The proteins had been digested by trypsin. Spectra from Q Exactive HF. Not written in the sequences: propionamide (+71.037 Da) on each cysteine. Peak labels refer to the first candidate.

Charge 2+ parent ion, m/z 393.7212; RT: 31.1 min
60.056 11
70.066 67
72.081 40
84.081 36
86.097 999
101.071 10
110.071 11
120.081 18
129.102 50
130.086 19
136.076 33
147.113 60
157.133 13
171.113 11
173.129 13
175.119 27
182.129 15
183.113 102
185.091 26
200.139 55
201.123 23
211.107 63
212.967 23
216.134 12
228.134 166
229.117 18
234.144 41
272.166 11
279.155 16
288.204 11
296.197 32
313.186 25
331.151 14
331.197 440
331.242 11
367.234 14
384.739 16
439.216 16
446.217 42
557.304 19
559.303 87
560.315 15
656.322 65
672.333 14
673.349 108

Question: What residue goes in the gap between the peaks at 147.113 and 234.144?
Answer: The peaks are 87.031 apart, matching serine (S) with residue mass 87.032.

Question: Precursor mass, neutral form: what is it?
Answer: The neutral mass is 785.428 Da, from (m/z − 1.00728) × 2.

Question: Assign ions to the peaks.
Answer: 147.113 y1; 234.144 y2; 331.197 y3; 559.303 y5; 673.349 y6; 228.134 b2; 129.102 y1-H2O; 130.086 y1-NH3; 216.134 y2-H2O; 313.186 y3-H2O; 656.322 y6-NH3; 211.107 b2-NH3; 439.216 b4-NH3; 200.139 a2; 185.091 int. PS; 201.123 int. LD-CO; 229.117 int. LD; 70.066 P immonium; 84.081 K-NH3 immonium; 86.097 L/I immonium

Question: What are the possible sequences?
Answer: LNLDPSK (0.99)

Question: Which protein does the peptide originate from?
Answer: 3-ketoacyl-CoA thiolase, mitochondrial (ACAA2, Q3T0R7), residues 334 to 340; the same sequence is also encoded elsewhere (other genes: 1).

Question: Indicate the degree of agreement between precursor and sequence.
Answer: The calculated m/z is 393.7214, so the error is -0.6 ppm.

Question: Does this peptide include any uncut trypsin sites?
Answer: No missed sites.

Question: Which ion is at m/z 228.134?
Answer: m/z 228.134 is due to b2, that is, the first 2 residues (LN), charge 1+.